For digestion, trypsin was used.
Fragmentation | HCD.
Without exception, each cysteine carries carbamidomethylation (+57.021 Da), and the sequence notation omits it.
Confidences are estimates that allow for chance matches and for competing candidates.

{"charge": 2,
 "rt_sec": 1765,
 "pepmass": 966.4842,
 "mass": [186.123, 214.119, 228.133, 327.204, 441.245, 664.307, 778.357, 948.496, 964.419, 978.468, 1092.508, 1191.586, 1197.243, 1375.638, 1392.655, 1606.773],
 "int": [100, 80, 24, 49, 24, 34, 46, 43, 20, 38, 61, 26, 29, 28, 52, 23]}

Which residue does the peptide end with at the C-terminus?
Lysine, i.e. K.

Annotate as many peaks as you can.
664.31 y6+ | 778.36 y7+ | 978.47 y9+ | 1092.51 y10+ | 1191.59 y11+ | 1392.66 y13+ | 214.12 b2+ | 327.20 b3+ | 441.25 b4+ | 1375.64 y13-NH3+ | 186.12 a2+ | 228.13 int. IN

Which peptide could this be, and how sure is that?
NVINVNSVNSINSMNNAK 99%

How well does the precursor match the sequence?
The deviation from the calculated m/z of 966.4838 is +0.4 ppm.

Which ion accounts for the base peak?
m/z 186.123, ion a2+, the first 2 residues (NV), charge 1+, minus CO.